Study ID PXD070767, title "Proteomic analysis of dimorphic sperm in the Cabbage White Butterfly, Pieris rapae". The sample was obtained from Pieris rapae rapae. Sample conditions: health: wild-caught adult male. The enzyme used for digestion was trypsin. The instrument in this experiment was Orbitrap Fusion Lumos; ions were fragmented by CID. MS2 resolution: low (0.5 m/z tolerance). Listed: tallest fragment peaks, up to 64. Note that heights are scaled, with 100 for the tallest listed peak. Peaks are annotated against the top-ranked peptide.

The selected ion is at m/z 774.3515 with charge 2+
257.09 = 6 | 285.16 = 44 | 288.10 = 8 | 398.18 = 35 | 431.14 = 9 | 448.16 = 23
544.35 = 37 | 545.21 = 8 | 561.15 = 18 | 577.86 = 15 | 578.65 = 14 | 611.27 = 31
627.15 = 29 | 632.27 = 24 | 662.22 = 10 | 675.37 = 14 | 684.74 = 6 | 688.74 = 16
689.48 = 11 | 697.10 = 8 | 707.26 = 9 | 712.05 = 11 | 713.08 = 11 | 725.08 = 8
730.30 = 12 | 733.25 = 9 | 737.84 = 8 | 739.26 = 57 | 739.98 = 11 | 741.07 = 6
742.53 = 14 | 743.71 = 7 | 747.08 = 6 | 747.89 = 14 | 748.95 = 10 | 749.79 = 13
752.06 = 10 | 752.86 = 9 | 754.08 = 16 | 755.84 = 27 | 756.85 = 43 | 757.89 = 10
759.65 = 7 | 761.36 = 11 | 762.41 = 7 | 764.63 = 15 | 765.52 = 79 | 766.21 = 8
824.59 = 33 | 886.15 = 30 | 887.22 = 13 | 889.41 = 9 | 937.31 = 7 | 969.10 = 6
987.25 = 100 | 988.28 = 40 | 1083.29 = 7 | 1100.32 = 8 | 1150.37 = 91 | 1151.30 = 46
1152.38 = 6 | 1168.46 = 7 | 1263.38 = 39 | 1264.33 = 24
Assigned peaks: y(2) at 288.10 | y(3) at 448.16 | y(4) at 611.27 | y(6) at 886.15 | y(7) at 987.25 | y(8) at 1150.37 | y(9) at 1263.38 | y(9)^2+ at 632.27 | y(10)^2+ at 688.74 | b(3) at 285.16 | b(4) at 398.18 | b(5) at 561.15 | b(6) at 662.22 | b(8) at 937.31 | b(9) at 1100.32 | y(3)-NH3 at 431.14 | b(9)-NH3 at 1083.29 | a(3) at 257.09 | precursor-H2O^2+ at 765.52 | y(6) iso1 at 887.22 | y(7) iso1 at 988.28 | y(8) iso1 at 1151.30 | y(9) iso1 at 1264.33
ID: [Carbamidomethyl]-GGILYTDC[Carbamidomethyl]YC[Carbamidomethyl]LR (likely)
Precursor neutral mass: 1546.688 Da